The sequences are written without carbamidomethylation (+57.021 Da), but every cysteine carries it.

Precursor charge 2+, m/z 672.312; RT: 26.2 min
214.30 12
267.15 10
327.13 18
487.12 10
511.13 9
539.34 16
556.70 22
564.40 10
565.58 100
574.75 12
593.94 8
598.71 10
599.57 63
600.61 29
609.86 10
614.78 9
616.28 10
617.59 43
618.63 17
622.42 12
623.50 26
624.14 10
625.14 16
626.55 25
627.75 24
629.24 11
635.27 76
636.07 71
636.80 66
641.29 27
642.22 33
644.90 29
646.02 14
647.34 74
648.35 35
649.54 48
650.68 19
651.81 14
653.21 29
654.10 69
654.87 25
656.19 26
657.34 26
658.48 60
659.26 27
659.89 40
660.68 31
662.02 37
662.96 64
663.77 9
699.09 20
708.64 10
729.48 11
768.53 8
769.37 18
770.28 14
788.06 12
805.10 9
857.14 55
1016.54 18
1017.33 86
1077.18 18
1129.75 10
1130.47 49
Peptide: NVLCSACSGQGGK[+6.0201] (0.99)
Modified residues: a heavy SILAC label on K13
Calculated mass: 1342.6065 Da
Share of listed intensity explained: 25%
Cleavages seen: 6 of 12
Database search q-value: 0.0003
Protein: DnaJ homolog subfamily A member 2 (Dnaja2, Q9QYJ0)
Peak annotations:
214.30 12 ?
267.15 10 y3
327.13 18 b3
487.12 10 b4
511.13 9 ?
539.34 16 y6
556.70 22 ?
564.40 10 ?
565.58 100 y11++
574.75 12 ?
593.94 8 ?
598.71 10 ?
599.57 63 ?
600.61 29 ?
609.86 10 ?
614.78 9 ?
616.28 10 ?
617.59 43 ?
618.63 17 ?
622.42 12 ?
623.50 26 ?
624.14 10 ?
625.14 16 ?
626.55 25 ?
627.75 24 ?
629.24 11 ?
635.27 76 ?
636.07 71 ?
636.80 66 ?
641.29 27 ?
642.22 33 ?
644.90 29 ?
646.02 14 ?
647.34 74 ?
648.35 35 ?
649.54 48 ?
650.68 19 ?
651.81 14 ?
653.21 29 ?
654.10 69 ?
654.87 25 ?
656.19 26 ?
657.34 26 ?
658.48 60 ?
659.26 27 ?
659.89 40 ?
660.68 31 ?
662.02 37 ?
662.96 64 parent-H2O++
663.77 9 ?
699.09 20 y7
708.64 10 ?
729.48 11 ?
768.53 8 ?
769.37 18 ?
770.28 14 ?
788.06 12 ?
805.10 9 b7
857.14 55 y9
1016.54 18 ?
1017.33 86 y10
1077.18 18 b10
1129.75 10 ?
1130.47 49 y11

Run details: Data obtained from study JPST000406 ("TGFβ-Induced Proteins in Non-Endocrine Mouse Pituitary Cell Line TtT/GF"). The sample was obtained from Mus musculus. Experimental condition: strain: TtT/GF; material: cultured cells; silac mix: vehicle (light) and SB431542 TGFβ receptor I inhibitor (heavy); fraction: fraction 18. Digestion was done with trypsin. The spectra were recorded on LTQ Orbitrap. Fragment m/z values are accurate only to about 0.5.